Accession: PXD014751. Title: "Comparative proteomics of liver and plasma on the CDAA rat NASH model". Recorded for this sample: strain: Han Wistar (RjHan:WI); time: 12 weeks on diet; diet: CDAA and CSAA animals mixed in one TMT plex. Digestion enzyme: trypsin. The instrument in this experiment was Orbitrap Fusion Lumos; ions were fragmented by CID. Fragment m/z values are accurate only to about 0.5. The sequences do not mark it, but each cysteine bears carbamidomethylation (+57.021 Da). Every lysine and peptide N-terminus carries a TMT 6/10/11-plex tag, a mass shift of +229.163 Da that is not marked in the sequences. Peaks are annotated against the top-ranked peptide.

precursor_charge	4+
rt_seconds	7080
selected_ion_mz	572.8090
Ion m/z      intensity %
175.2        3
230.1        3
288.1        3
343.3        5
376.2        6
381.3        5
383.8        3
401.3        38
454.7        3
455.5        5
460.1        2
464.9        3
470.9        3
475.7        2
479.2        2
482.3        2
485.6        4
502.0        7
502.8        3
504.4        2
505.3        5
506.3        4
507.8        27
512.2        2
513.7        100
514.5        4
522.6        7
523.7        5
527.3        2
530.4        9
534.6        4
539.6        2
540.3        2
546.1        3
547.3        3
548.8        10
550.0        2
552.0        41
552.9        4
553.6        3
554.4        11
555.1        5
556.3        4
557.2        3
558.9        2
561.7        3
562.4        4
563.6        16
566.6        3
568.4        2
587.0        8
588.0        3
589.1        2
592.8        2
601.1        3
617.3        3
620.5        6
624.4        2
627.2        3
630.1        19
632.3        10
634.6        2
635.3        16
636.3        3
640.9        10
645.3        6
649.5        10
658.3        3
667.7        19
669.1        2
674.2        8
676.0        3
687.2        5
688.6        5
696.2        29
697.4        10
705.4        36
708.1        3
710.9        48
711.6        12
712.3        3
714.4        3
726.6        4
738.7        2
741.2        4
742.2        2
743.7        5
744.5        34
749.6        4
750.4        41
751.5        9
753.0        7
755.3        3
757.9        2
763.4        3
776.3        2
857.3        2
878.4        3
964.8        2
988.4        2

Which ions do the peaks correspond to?
175.2 [y1] | 343.3 [b1] | 401.3 [y3] | 513.7 [y12 3+ or y8-H2O 2+] | 530.4 [y4] | 548.8 [b11 3+] | 552.0 [y13 3+] | 587.0 [b12 3+] | 630.1 [b13 3+] | 635.3 [b3] | 636.3 [b3 isotope] | 645.3 [y5] | 649.5 [y10 2+ or y15 3+] | 667.7 [b14 3+] | 705.4 [b15 3+ or y11 2+] | 744.5 [b10 2+] | 750.4 [b4] | 751.5 [b4 isotope] | 878.4 [b5]

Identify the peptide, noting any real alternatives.
IYEDQIRPQDRDELLR
ID confidence: 99%

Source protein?
Band 3 anion transport protein (Slc4a1, P23562), residues 154 to 169; it is shared, with other genes numbering 1.

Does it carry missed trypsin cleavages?
1 missed, following R11.